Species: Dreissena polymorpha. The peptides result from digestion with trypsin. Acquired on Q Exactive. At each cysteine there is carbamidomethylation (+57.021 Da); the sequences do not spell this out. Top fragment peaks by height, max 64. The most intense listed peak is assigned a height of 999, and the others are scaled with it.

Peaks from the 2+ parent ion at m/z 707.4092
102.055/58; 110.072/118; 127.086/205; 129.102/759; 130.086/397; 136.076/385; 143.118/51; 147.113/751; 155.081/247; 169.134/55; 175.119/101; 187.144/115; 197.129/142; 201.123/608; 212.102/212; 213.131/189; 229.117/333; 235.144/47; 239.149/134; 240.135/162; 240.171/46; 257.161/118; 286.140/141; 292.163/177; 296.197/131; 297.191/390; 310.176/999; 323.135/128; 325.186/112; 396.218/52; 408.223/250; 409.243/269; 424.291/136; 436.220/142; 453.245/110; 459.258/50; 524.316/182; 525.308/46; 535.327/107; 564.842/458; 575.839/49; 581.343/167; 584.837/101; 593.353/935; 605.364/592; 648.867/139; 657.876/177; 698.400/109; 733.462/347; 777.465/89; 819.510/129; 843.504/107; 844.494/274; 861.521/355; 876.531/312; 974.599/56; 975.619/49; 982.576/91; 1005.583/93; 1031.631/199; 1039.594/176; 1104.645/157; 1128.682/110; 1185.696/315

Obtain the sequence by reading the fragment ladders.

Since the precursor at m/z 707.4092 has charge 2+, its neutral mass is 1412.804 Da.

y series | from C-terminus | start H2O + H+ (19.018):
y1 147.113: +128.095 = K
y2 310.176: +163.063 = Y
y3 409.243: +99.067 = V
y5 605.364: +196.121 = a gap that fits P + V (order open)
y6 733.462: +128.098 = K
y7 861.521: +128.059 = Q
y8 974.599: +113.078 = L/I
y9 1031.631: +57.032 = G
y10 1128.682: +97.051 = P
y11 1185.696: +57.014 = G
Subtracting the last y ion from MH+: 228.12 = a gap that fits D + L/I, or E + V (order open)

b series, N-terminal end first, starting from the mass of a proton (1.007):
b2 229.117: +228.110 = a gap that fits D + L/I, or E + V, or M + P (order open)
b3 286.140: +57.023 = G
b ion 1005.583: +719.443 = a gap (residues unknown)
b ion 1104.645: +99.062 = V
From: last b ion; to: whole peptide (MH+ - H2O); difference: 291.16 = a gap that fits K + Y (order open)

Partial sequence: <gap 228.110>GPGLQK<gap 196.121>VYK. Each L may be isoleucine.

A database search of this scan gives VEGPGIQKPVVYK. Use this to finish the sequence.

228.110 = VE (calculated 228.111)
196.121 = PV (calculated 196.121)
Its calculated mass is 1412.803 Da, and the precursor gives 1412.804.

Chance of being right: 99%
Annotation: y1+ 147.113 | y2+ 310.176 | y3+ 409.243 | y5+ 605.364 | y6+ 733.462 | y7+ 861.521 | y8+ 974.599 | y9+ 1031.631 | y10+ 1128.682 | y10++ 564.842 | y11+ 1185.696 | y11++ 593.353 | y12++ 657.876 | b2+ 229.117 | b3+ 286.140 | b10+ 1005.583 | b11+ 1104.645 | y1-H2O+ 129.102 | y1-NH3+ 130.086 | y2-H2O+ 292.163 | y7-NH3+ 844.494 | y11-NH3++ 584.837 | y12-H2O++ 648.867 | b8-H2O++ 396.218 | a2+ 201.123 | p-H2O++ 698.400 | int. GP-CO 127.086 | int. GP 155.081 | int. PV-CO 169.134 | int. PV 197.129 | int. GPG 212.102 | int. QK 257.161 | int. PVV 296.197 | int. GPGI 325.186 | int. KPVV 424.291 | int. PVVY 459.258 | int. PGIQK 524.316 | Imm-E 102.055 | Imm-Y 136.076